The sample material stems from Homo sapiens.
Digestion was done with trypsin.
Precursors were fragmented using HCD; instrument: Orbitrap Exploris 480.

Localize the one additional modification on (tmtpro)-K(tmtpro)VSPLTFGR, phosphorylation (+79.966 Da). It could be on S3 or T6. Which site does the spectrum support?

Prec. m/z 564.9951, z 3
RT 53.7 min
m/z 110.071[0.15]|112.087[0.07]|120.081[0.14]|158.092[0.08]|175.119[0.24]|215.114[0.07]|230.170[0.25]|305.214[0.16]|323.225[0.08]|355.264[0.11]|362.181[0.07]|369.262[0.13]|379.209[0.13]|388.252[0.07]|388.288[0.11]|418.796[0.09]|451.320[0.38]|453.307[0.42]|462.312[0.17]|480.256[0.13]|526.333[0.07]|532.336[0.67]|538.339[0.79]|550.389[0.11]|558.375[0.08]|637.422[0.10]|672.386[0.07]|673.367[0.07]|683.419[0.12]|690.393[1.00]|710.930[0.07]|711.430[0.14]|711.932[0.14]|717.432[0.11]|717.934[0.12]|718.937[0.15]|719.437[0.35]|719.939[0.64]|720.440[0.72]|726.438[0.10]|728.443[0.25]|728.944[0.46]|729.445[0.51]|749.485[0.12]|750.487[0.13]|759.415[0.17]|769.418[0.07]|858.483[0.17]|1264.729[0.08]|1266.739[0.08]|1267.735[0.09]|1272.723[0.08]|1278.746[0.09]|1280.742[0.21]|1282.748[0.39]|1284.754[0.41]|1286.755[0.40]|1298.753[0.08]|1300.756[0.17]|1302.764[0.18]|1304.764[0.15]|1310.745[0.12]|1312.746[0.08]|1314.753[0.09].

Placement on S3 fits y4 at 480.256 and y6 at 690.393; placement on T6 does not. Site assignment: S3 ((tmtpro)-K(tmtpro)VS(ph)PLTFGR).

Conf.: 99%
Assigned peaks: 690.393 (y6); 532.336 (precursor-H3PO4^3); 453.307 (b3-H3PO4^2); 175.119 (y1); 759.415 (y7-H3PO4); 858.483 (y8-H3PO4); 305.214 (intact tag); 120.081 (imm F); 369.262 (b1^2); 379.209 (y3); 480.256 (y4); 418.796 (b2^2); 158.092 (y1-NH3); 558.375 (b5-H3PO4^2); 362.181 (y3-NH3); 673.367 (y6-NH3); 215.114 (y2-NH3); 112.087 (imm R-NH3); 672.386 (y6-H2O)